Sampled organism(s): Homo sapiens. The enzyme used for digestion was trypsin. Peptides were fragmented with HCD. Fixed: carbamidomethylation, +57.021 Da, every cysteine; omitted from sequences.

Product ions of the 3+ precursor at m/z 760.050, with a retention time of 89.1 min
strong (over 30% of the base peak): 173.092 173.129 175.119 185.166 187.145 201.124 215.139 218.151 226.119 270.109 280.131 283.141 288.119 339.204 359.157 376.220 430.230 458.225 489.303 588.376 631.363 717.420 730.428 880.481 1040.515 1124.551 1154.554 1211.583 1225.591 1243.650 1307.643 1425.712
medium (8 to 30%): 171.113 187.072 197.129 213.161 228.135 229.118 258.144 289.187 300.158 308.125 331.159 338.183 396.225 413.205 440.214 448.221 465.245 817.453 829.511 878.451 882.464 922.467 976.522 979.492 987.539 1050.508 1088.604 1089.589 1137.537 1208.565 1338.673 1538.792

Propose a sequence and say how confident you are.
1) ATDAVGPQLSLANCYEVLSAAK - 99%

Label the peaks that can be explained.
ion	m/z
y2	218.151
y3	289.187
y4	376.220
y5	489.303
y6	588.376
y7	717.420
y8	880.481
y9	1040.515
y10	1154.554
y11	1225.591
y12	1338.673
y13	1425.712
y14	1538.792
y16++	882.464
b2	173.092
b3	288.119
b4	359.157
b5	458.225
y2-NH3	201.124
y10-NH3	1137.537
y11-NH3	1208.565
b3-H2O	270.109
b5-H2O	440.214
b10-H2O	922.467
a4	331.159
a5	430.230
internal AV	171.113
internal VL-CO	185.166
internal DA	187.072
internal VL	213.161
internal PQ	226.119
internal AVG	228.135
internal EV	229.118
internal GPQ	283.141
internal PQL	339.204
internal GPQL	396.225

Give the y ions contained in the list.
y2, y3, y4, y5, y6, y7, y8, y9, y10, y11, y12, y13, y14 and y16.

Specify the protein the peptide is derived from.
Kelch repeat and BTB domain-containing protein 11 (KBTBD11, O94819), residues 223 to 244.